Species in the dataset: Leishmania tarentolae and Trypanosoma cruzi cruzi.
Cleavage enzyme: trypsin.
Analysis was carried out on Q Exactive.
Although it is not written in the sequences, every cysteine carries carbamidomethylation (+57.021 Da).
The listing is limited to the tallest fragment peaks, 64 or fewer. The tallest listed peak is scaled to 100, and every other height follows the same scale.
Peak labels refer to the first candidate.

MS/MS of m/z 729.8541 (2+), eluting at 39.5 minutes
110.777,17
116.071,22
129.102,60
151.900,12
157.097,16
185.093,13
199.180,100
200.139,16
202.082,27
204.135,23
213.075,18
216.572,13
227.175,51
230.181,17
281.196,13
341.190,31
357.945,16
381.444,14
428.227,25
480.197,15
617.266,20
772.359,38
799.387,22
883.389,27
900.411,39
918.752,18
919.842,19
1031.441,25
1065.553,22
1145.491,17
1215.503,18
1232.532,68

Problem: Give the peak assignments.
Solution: [(129.102, "y1-H2O"), (199.180, "a2"), (202.082, "int(SN)"), (204.135, "y2"), (227.175, "b2"), (341.190, "y3"), (428.227, "y4"), (772.359, "y7"), (883.389, "y8-NH3"), (900.411, "y8"), (1031.441, "y9"), (1145.491, "y10"), (1215.503, "y11-NH3"), (1232.532, "y11")]

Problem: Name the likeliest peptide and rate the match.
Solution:
1) LLSNMQENTSHGK - 99%

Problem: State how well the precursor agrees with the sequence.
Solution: Compared with the calculated m/z (729.8539), the error amounts to +0.3 ppm.

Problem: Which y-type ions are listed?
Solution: y2, y3, y4, y7, y8, y9, y10 and y11.